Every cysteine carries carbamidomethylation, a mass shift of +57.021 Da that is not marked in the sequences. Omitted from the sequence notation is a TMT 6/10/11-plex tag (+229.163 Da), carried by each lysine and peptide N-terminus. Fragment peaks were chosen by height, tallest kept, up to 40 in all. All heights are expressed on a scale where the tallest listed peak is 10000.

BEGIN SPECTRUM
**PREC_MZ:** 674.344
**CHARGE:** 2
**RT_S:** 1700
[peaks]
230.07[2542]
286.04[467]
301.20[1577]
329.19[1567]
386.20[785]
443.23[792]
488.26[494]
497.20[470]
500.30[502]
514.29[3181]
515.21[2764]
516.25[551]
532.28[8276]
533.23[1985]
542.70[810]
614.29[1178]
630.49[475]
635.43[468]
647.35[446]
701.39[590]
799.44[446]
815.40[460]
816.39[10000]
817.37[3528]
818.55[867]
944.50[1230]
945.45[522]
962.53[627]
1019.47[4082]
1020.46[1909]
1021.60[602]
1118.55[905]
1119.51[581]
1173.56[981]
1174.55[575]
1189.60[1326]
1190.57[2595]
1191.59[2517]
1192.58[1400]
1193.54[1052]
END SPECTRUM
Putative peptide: VGGGNSDQTGAR
Reliability: 0.99
Monoisotopic mass: 1346.6741 Da; Share of listed intensity explained: 66%; Bond coverage: 9 of 11; Observed mass: 1346.673 Da; Residues the ladder does not order: T9-A11
Annotation:
b7: 816.39
y5: 532.28
y11: 1019.47
b7 iso1: 817.37
y5-H2O: 514.29
y5 iso1: 533.23
y11 iso1: 1020.46
a1: 301.20
b1: 329.19
b8: 944.50
b5: 614.29
b11: 1173.56
b3: 443.23
y10: 962.53
b6: 701.39
b11 iso1: 1174.55
b4: 500.30
y3-NH3: 286.04
y6: 647.35
b7-NH3: 799.44

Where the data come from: Derived from Pelagomonas calceolata. Recorded for this sample: strain: CCMP1756; material: cells; medium: Aquil synthetic seawater; mixed conditions: iron replete, deplete and resupply at high and low light, day and night, plus pooled reference; fraction: 10. Protein cleavage by trypsin. Instrument: LTQ Orbitrap Velos, CID. Fragments were measured at unit resolution, so match them within 0.5 m/z.